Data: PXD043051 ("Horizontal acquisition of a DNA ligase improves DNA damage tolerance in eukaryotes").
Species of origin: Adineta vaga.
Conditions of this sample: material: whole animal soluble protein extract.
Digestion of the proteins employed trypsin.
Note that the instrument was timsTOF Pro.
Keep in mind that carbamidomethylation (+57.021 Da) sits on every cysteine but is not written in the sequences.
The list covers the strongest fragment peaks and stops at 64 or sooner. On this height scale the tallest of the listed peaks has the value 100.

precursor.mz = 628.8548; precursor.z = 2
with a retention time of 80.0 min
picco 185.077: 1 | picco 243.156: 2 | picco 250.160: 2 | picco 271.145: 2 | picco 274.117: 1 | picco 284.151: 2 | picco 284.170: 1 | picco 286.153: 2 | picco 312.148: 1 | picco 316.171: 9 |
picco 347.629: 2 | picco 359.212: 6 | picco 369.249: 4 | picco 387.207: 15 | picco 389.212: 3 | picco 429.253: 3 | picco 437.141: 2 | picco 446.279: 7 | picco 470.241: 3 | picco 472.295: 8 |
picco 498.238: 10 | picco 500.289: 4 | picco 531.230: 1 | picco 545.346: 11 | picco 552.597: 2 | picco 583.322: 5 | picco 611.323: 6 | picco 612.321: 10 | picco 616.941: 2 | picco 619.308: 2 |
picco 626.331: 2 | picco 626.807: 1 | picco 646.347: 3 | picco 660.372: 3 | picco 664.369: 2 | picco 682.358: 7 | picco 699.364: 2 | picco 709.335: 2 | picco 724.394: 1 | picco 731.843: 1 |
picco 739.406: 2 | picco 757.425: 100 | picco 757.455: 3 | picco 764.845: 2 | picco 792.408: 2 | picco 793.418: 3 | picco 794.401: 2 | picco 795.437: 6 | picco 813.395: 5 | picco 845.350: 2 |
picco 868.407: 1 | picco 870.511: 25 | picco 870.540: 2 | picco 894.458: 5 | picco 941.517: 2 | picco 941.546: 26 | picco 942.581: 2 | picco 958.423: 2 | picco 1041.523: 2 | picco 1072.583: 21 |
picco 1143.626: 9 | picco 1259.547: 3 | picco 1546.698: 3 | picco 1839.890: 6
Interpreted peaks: 446.279 [y3 +WIK] | 545.346 [y4 +V] | 660.372 [y5 +D] | 757.425 [y6 +P] | 870.511 [y7 +I] | 941.546 [y8 +A] | 1072.583 [y9 +M] | 1143.626 [y10 +A] | 316.171 [b3 +LAM] | 387.207 [b4 +A] | 500.289 [b5 +I] | 429.253 [y3-NH3] | 359.212 [a4] | 472.295 [a5] | 286.153 [int VW] | 498.238 [int PDVW] | 611.323 [int PDVWI]
Sequence: LAMAIPDVWIK (99%)
Modifications: none; Mass error: -3.8 ppm; Intensity explained: 68%; Bonds covered: 8 of 10; Residues the ladder does not order: W9-K11